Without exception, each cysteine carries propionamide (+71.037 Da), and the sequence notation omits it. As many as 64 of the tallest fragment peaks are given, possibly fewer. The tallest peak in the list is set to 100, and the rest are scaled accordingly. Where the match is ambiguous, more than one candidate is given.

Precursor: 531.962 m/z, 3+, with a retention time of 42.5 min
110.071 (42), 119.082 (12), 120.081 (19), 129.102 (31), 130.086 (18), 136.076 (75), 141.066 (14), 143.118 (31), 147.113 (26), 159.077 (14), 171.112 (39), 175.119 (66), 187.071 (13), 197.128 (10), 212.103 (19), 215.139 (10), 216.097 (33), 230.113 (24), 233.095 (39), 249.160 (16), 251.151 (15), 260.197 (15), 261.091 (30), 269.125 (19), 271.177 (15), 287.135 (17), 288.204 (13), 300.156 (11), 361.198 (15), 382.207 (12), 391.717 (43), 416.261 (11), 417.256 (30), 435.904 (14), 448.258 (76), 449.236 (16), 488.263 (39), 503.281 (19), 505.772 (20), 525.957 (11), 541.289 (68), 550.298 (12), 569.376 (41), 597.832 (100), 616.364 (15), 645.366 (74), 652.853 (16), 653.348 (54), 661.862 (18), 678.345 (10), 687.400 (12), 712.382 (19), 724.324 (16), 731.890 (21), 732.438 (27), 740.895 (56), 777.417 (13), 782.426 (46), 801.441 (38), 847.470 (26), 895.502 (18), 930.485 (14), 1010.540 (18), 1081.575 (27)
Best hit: LGTQLADLHLDNKR (0.99)
Mods: none; Chemical formula: C68H116N22O22; Monoisotopic mass: 1592.8635 Da; Bonds covered: 11 of 13; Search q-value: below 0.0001; Source protein: protein-ribulosamine 3-kinase (FN3KRP, Q0P592); Position in protein: 103-116; Protein's organism: Bos taurus; Order not fixed by the main ion series: L10-D11, N12-K13
Identified fragments: {"110.071": "imm(H)", "141.066": "int. GT-H2O", "143.118": "a2", "159.077": "int. GT", "171.112": "b2", "175.119": "y1", "187.071": "int. AD", "212.103": "int. TQ-H2O", "230.113": "int. TQ", "251.151": "int. LH", "269.125": "int. GTQ-H2O", "287.135": "int. GTQ", "300.156": "int. LAD", "382.207": "b4-H2O", "391.717": "y6(2+)", "417.256": "y3", "448.258": "y7(2+)", "505.772": "y8(2+)", "525.957": "precursor-H2O(3+)", "541.289": "y9(2+)", "597.832": "y10(2+)", "645.366": "y5", "652.853": "y11-H2O(2+)", "653.348": "y11-NH3(2+)", "661.862": "y11(2+)", "712.382": "y12(2+)", "731.890": "y13-H2O(2+)", "740.895": "y13(2+)", "782.426": "y6", "895.502": "y7", "1010.540": "y8", "1081.575": "y9"}
Likely interfering peptide: MENALDQLK [z=2] - y1 147.113, y2 260.197, b2 261.091, y4 503.281, y5 616.364, y6 687.400, y7 801.441, y8 930.485

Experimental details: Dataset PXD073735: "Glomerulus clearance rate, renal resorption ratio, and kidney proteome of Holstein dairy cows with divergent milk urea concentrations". Derived from Bos taurus. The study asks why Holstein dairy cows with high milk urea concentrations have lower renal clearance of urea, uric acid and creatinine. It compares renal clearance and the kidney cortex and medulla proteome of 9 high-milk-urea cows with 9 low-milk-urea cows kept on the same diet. Conditions of this sample: strain: German Holstein; material: kidney cortex and medulla; medium: total mixed ration, 15% crude protein. The proteins were cleaved with trypsin. Instrument = Q Exactive HF.